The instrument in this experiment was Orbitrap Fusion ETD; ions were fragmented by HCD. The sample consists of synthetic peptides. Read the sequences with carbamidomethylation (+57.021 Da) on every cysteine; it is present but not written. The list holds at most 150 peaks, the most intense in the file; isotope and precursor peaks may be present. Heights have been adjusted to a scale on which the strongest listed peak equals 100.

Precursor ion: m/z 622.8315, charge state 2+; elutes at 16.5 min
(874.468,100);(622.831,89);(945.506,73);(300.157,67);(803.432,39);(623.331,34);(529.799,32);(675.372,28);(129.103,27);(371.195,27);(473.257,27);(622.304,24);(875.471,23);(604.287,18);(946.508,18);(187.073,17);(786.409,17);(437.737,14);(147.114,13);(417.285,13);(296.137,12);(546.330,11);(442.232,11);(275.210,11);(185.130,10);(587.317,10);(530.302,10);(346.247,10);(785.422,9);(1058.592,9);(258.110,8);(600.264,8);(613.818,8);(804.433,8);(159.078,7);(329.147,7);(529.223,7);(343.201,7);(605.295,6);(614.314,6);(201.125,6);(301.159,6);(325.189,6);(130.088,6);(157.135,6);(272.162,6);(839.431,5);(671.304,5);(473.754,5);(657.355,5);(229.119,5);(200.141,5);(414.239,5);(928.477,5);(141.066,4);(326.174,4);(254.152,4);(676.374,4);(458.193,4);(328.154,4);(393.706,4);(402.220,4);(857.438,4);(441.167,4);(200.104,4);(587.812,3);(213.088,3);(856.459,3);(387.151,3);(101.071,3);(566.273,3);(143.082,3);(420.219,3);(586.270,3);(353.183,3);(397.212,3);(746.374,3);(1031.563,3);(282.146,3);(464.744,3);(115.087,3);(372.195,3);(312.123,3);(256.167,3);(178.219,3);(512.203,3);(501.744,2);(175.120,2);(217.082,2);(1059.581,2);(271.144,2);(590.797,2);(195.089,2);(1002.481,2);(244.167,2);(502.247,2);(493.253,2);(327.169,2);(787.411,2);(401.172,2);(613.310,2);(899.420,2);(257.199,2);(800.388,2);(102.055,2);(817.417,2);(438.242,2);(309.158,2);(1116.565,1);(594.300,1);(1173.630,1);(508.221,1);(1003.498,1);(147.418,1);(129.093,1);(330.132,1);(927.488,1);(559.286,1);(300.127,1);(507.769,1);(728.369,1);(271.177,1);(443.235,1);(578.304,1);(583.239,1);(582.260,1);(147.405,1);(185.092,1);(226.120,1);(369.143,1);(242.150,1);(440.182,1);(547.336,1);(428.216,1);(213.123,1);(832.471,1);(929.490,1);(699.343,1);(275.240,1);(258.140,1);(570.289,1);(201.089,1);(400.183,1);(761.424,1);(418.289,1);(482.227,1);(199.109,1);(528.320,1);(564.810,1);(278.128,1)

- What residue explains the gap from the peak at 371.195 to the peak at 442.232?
  Difference 71.037, in line with alanine (A) (residue mass 71.037).

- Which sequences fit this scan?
  ADLAAQEEAAKK (near certain, 99%)

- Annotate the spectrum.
  147.114,y1
275.210,y2
346.247,y3
417.285,y4
546.330,y5
675.372,y6
803.432,y7
402.220,y7^2
874.468,y8
437.737,y8^2
945.506,y9
473.257,y9^2
1058.592,y10
529.799,y10^2
1173.630,y11
587.317,y11^2
187.073,b2
300.157,b3
371.195,b4
442.232,b5
570.289,b6
899.420,b9
129.103,y1-18
130.088,y1-17
257.199,y2-18
528.320,y5-18
657.355,y6-18
785.422,y7-18
786.409,y7-17
393.706,y7-17^2
856.459,y8-18
857.438,y8-17
927.488,y9-18
928.477,y9-17
464.744,y9-17^2
578.304,y11-18^2
282.146,b3-18
353.183,b4-18
159.078,a2
272.162,a3
343.201,a4
414.239,a5
622.831,parent^2
115.087,internal AA-28
143.082,internal AA
157.135,internal LA-28
185.130,internal LA
200.104,internal AQ
200.141,internal AK
201.089,internal EA
201.125,internal DL-28
229.119,internal DL
256.167,internal LAA
258.110,internal QE
271.144,internal AAQ
271.177,internal AAK
312.123,internal EEA-18
329.147,internal AQE
330.132,internal EEA
369.143,internal QEE-18
387.151,internal QEE
400.183,internal AAQE
401.172,internal EEAA
458.193,internal AQEE
101.071,immonium Q
102.055,immonium E
301.159,b3 isotope
372.195,b4 isotope
418.289,y4 isotope
438.242,y8^2 isotope
443.235,b5 isotope
473.754,y9^2 isotope
530.302,y10^2 isotope
547.336,y5 isotope
587.812,y11^2 isotope
623.331,parent^2 isotope
676.374,y6 isotope
787.411,y7-17 isotope
804.433,y7 isotope
875.471,y8 isotope
929.490,y9-17 isotope
946.508,y9 isotope
1059.581,y10 isotope

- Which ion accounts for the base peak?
  Assignment for m/z 874.468: y8, i.e. the last 8 residues (AQEEAAKK), charge 1+.

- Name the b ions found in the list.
  b2, b3, b4, b5, b6 and b9.